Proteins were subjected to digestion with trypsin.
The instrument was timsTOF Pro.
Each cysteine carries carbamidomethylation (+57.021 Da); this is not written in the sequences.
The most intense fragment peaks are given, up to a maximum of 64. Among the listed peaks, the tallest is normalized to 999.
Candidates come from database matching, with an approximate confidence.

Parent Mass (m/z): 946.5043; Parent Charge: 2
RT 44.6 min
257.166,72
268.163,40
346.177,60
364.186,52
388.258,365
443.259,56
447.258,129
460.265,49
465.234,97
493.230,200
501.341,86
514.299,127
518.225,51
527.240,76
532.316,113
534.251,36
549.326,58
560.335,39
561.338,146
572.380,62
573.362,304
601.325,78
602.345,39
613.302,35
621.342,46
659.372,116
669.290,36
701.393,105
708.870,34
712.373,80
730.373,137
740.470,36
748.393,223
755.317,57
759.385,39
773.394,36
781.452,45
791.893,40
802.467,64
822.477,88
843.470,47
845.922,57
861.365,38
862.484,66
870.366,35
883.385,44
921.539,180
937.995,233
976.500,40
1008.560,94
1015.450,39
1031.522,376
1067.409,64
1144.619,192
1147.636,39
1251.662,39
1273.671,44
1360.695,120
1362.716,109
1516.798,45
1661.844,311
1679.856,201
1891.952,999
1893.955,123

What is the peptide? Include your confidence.
  LVFTASEIDNTEAIIQK (firm)

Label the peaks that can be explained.
388.26: y3, 443.26: b4-H2O, 501.34: y4, 514.30: b5-H2O, 532.32: b5, 572.38: y5, 730.37: b7-H2O, 748.39: b7, 802.47: y7, 843.47: b8-H2O, 938.00: precursor-NH3(2+), 976.50: b9, 1144.62: y10, 1273.67: y11, 1360.70: y12, 1661.84: y15-H2O, 1679.86: y15
Likely also present: LSYEFDQSVYVINSVK (2+), giving 364.19: b3, 447.26: y4, 493.23: b4, 822.48: y7, 883.39: b7, 921.54: y8, 1251.66: y11